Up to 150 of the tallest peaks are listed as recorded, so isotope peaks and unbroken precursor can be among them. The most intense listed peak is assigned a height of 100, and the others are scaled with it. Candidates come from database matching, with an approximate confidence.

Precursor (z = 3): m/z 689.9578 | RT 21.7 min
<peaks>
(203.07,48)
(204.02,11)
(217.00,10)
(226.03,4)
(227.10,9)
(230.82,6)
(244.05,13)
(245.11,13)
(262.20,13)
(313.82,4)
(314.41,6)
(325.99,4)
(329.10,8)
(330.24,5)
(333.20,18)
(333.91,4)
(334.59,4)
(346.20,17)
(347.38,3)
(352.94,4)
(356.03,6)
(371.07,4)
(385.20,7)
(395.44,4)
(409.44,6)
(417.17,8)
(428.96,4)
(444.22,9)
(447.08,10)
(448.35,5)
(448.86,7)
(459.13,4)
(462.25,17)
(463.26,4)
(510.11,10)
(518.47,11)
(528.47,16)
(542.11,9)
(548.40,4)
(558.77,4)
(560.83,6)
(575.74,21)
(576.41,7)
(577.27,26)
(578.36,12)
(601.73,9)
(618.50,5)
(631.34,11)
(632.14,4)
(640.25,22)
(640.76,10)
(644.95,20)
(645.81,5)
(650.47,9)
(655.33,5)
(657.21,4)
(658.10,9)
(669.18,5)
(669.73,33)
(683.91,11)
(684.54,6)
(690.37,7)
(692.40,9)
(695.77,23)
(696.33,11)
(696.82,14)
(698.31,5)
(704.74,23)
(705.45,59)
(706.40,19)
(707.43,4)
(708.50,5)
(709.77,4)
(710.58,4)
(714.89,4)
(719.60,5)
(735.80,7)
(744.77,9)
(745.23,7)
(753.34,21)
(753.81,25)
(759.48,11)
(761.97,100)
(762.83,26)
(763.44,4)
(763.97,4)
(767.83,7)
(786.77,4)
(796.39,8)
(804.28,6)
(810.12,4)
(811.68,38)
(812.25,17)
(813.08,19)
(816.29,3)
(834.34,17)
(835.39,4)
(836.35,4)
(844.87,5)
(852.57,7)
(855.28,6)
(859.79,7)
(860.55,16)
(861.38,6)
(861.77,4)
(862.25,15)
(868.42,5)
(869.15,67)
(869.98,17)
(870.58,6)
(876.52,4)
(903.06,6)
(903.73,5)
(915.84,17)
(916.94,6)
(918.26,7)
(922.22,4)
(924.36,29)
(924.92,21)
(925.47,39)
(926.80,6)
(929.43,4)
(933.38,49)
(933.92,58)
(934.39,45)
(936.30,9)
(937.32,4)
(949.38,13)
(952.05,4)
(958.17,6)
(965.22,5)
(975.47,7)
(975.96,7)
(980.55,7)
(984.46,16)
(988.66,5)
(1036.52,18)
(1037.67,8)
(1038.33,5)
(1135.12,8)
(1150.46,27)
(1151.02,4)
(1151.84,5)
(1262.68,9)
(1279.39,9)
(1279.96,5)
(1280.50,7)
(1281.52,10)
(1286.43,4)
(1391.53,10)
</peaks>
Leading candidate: TTEDVNEENSDEKDEASR - 0.99
PTMs: none
Intensity explained: 37%
Backbone bonds with an ion: 15 of 17
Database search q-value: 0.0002
Neutral mass: 2066.852 Da
Order taken from the database: S17-R18
Annotated peaks: b2 203.07, y2-NH3 245.11, y2 262.20, y3 333.20, y4-H2O 444.22, b4 447.08, y4 462.25, y4 iso1 463.26, y10^2 575.74, y5 577.27, y5 iso1 578.36, y11^2 640.25, y12^2 704.74, y6 705.45, y6 iso1 706.40, y13^2 761.97, y14^2 811.68, y7 834.34, y7 iso1 835.39, y15^2 869.15, y16^2 933.38, y8 949.38, y9 1036.52, y9 iso1 1037.67, y10 1150.46, y12-NH3 1391.53

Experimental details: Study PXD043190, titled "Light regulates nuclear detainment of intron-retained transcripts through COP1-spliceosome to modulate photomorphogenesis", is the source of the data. Origin (species): Arabidopsis thaliana. The sample: genotype: DCS6 overexpression (YFP tag); treatment: immunoprecipitation bait DCS6 (YFP tag). Proteins were digested with trypsin. Spectra were recorded on Orbitrap Fusion using HCD fragmentation. Fragment m/z values are accurate only to about 0.5.